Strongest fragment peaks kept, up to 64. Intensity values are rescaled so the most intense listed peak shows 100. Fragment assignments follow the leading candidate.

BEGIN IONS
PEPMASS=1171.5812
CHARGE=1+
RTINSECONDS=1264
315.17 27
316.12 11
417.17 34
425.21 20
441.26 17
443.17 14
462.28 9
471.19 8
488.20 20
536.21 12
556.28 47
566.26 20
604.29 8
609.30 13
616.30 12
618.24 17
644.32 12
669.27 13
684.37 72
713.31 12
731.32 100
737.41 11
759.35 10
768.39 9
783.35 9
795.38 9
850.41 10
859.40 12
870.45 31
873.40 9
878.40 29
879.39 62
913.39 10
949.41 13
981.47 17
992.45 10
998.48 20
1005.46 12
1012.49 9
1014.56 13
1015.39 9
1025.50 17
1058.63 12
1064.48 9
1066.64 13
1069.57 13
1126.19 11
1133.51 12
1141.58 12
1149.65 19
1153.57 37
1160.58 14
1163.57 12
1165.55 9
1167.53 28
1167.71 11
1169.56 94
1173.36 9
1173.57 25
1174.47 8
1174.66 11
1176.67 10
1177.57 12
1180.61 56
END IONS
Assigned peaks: 731.32 b7, 684.37 y5, 556.28 y4, 1153.57 precursor-H2O, 417.17 b4, 870.45 y7, 878.40 b8, 315.17 DAK internal, 488.20 b5, 981.47 y8-H2O, 1025.50 b9, 441.26 y3, 616.30 b6, 713.31 b7-H2O, 316.12 AED internal, 737.41 y6-H2O, 850.41 a8
Call: TAEDAKDFFK
Confidence in the match: near certain, 99%
Elemental formula: C53H78N12O18; Monoisotopic mass: 1170.5557 Da; Precursor error: +15.6 ppm; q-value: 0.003; Precursor neutral mass: 1170.574 Da; Stretches of unproven order: T1-E3

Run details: Species of origin: Homo sapiens. Sample details: material: pancreatic islets; clinical group: non-diabetic donor; treatment: none (untreated); extract: HLA class I-bound peptides (W6/32 immunoprecipitation). No protease step here; the peptides were measured undigested. Instrument = timsTOF SCP.